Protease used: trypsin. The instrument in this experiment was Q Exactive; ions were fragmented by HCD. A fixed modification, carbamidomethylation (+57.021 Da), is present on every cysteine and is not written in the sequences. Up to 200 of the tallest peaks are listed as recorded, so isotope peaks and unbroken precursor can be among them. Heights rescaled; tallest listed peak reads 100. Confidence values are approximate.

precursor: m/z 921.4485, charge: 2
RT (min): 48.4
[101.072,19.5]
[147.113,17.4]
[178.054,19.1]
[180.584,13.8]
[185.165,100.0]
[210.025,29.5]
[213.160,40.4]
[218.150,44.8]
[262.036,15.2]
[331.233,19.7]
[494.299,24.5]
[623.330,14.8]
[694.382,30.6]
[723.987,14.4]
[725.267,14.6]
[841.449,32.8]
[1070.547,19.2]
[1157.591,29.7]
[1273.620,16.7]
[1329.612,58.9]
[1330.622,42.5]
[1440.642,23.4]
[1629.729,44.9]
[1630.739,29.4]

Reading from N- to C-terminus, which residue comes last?
K = lysine.

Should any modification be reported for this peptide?
No reportable modification.

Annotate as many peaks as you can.
147.11 [y1 +K]; 218.15 [y2 +A]; 331.23 [y3 +I]; 494.30 [y4 +Y]; 623.33 [y5 +E]; 694.38 [y6 +A]; 841.45 [y7 +F]; 1070.55 [y9 +TQ]; 1157.59 [y10 +S]; 1329.61 [y12 +GD]; 1629.73 [y15 +GDQ]; 213.16 [b2 +VI]; 1440.64 [y13-NH3]; 185.17 [a2]; 101.07 [Q immonium]; 1330.62 [y12 iso1]; 1630.74 [y15 iso1]

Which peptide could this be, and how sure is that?
VIGDQGDSTQFAEYIAK (confidence 99%)

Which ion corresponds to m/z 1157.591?
m/z 1157.591 is y10: the last 10 residues (STQFAEYIAK), charge 1+.

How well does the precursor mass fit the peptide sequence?
From the calculated m/z, 921.4494, an error of -1.0 ppm follows.